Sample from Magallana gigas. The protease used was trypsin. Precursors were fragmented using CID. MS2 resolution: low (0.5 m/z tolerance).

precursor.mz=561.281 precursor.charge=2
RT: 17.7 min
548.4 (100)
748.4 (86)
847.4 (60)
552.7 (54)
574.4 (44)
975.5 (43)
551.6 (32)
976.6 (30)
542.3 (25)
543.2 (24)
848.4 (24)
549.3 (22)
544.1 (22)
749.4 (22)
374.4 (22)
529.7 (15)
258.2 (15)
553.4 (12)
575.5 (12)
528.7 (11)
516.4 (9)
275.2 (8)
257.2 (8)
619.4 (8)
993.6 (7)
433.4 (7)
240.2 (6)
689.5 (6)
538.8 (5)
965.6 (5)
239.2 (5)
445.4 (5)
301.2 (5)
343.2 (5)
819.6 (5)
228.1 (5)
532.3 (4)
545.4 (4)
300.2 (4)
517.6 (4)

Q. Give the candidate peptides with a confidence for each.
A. RFEDAEVQK (confidence 0.99)

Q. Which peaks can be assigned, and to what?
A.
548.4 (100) b4
748.4 (86) b6
847.4 (60) b7
552.7 (54) precursor-H2O(2+)
574.4 (44) y5
975.5 (43) b8
551.6 (32) ?
976.6 (30) b8 M+1
542.3 (25) ?
543.2 (24) ?
848.4 (24) b7 M+1
549.3 (22) b4 M+1
544.1 (22) ?
749.4 (22) b6 M+1
374.4 (22) y3
529.7 (15) ?
258.2 (15) y2-NH3
553.4 (12) ?
575.5 (12) y5 M+1
528.7 (11) ?
516.4 (9) ?
275.2 (8) y2
257.2 (8) y2-H2O
619.4 (8) b5
993.6 (7) ?
433.4 (7) b3
240.2 (6) ?
689.5 (6) y6
538.8 (5) ?
965.6 (5) y8
239.2 (5) ?
445.4 (5) ?
301.2 (5) ?
343.2 (5) ?
819.6 (5) ?
228.1 (5) ?
532.3 (4) ?
545.4 (4) ?
300.2 (4) ?
517.6 (4) ?